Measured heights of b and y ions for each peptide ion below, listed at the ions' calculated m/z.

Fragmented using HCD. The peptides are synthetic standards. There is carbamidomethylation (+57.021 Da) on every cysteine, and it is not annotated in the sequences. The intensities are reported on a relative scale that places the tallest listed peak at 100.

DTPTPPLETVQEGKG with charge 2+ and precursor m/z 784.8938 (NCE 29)
204.1343(1.9) y2
217.0819(3.3) b2
261.1557(4.5) y3
314.1347(1.7) b3
390.1983(2.5) y4
415.1823(8.2) b4
518.2569(2.2) y5
529.2798(2.8) y10++
577.8062(100.0) y11++
617.3253(1.5) y6
628.3301(1.6) y12++
676.8564(12.1) y13++
718.3730(3.3) y7
727.3803(1.5) y14++
847.4156(1.9) y8
960.4996(1.5) y9
1057.5524(7.2) y10
1154.6052(28.7) y11
1255.6528(2.2) y12
1352.7056(2.0) y13

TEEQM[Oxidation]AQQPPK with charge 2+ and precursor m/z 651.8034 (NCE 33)
147.1128(3.6) y1
231.0975(31.2) b2
244.1656(20.1) y2
341.2183(100.0) y3
360.1401(8.0) b3
408.2076(1.9) y7++
469.2769(6.8) y4
472.2369(3.5) y8++
488.1987(4.0) b4
536.7582(1.5) y9++
597.3355(6.1) y5
635.2341(3.1) b5
668.3726(18.9) y6
706.2712(2.7) b6
815.4080(15.2) y7
834.3298(3.5) b7
943.4666(8.6) y8
962.3884(4.4) b8
1072.5092(12.4) y9

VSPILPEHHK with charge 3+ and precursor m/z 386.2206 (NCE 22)
147.1128(2.3) y1
187.1077(31.5) b2
284.1717(2.7) y2
380.7086(6.7) y6++
397.2445(0.6) b4
421.2306(2.4) y3
437.2451(4.1) b8++
437.2507(4.1) y7++
485.7771(100.0) y8++
529.2931(22.7) y9++
550.2732(0.7) y4
647.3260(28.9) y5
760.4100(14.7) y6
873.4828(2.7) b8
873.4941(2.7) y7

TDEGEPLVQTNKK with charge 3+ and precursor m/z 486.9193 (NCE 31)
147.1128(10.5) y1
217.0819(47.9) b2
275.2078(3.6) y2
309.6821(2.0) y5++
346.1245(4.9) b3
359.2163(3.6) y6++
389.2507(3.9) y3
403.1460(3.2) b4
415.7584(2.7) y7++
464.2847(100.0) y8++
490.2984(15.6) y4
532.1885(8.3) b5
557.3168(28.0) y10++
618.3569(30.5) y5
621.8381(35.6) y11++
629.2413(4.3) b6
679.3515(18.8) y12++
717.4254(30.5) y6
742.3254(9.4) b7
830.5094(8.5) y7
927.5622(41.1) y8
1113.6262(2.0) y10

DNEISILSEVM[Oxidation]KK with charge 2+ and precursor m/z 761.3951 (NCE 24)
147.1128(6.4) y1
230.0771(26.2) b2
359.1198(100.0) b3
422.2432(8.6) y3
472.2038(26.5) b4
521.3116(10.9) y4
525.7968(10.6) y9++
559.2358(16.7) b5
582.3389(25.5) y10++
646.8602(13.2) y11++
650.3542(9.7) y5
672.3199(8.3) b6
703.8816(35.6) y12++
737.3862(46.1) y6
785.4039(7.7) b7
850.4703(57.8) y7
963.5543(23.6) y8
1050.5863(91.7) y9
1163.6704(18.4) y10
1247.5824(5.5) b11
1292.7130(6.1) y11

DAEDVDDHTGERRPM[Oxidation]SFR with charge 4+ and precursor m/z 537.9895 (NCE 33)
175.1190(12.3) y1
187.0713(40.5) b2
316.1139(5.6) b3
405.2080(3.2) y6++
431.1409(6.8) b4
463.8983(47.2) y11+++
483.2585(6.7) y7++
502.2406(18.4) y12+++
540.5829(40.8) y13+++
573.6058(48.7) y14+++
611.9481(100.0) y15+++
654.9623(99.7) y16+++
810.3708(7.0) y13++

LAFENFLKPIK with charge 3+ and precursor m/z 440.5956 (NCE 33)
147.1128(46.3) y1
185.1284(60.1) b2
260.1969(12.9) y2
357.2496(100.0) y3
430.2737(15.0) y7++
485.3446(35.0) y4
494.7949(31.1) y8++
568.3292(61.7) y9++
598.4286(44.3) y5
603.8477(31.8) y10++
745.4971(27.1) y6
859.5400(55.2) y7
988.5826(42.6) y8